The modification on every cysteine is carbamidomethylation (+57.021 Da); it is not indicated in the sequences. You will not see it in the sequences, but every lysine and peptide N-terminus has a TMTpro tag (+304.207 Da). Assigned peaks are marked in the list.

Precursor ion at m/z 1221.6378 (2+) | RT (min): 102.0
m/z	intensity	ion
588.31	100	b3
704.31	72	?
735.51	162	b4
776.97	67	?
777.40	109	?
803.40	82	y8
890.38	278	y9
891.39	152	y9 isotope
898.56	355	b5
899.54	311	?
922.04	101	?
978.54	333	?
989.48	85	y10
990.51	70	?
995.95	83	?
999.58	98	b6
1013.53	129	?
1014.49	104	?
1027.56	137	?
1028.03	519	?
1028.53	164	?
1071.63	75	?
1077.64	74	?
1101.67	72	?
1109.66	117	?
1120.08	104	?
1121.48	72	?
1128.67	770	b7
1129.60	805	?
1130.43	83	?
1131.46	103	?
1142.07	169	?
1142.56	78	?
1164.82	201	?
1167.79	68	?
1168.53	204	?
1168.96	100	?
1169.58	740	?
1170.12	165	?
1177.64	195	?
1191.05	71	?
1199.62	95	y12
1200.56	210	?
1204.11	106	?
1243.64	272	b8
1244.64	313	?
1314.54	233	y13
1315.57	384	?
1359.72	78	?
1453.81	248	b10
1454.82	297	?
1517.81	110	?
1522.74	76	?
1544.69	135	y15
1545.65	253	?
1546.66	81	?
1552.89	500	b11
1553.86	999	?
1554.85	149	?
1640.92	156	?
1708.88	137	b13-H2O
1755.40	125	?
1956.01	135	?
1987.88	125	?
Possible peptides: {"GILFYTEDPIVSSDIVSDPA": "probable"}
Modified residues: only the fixed ones
Formula: C105[13C]7H173N21[15N]2O37
Theoretical neutral mass: 2441.2538 Da
Error: +3.0 ppm
Cleavage: one end was not made by the enzyme
Order not fixed by the main ion series: G1-L3, P9-I10, S13-A20

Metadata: Material from Streptomyces formicae was analysed. Sample conditions: material: whole-cell biomass; medium: SFM agar; time: 5 days growth. Proteins were digested with trypsin. The mass spectrometer used was Orbitrap Eclipse, with CID as the fragmentation method. Fragment m/z values are accurate only to about 0.5.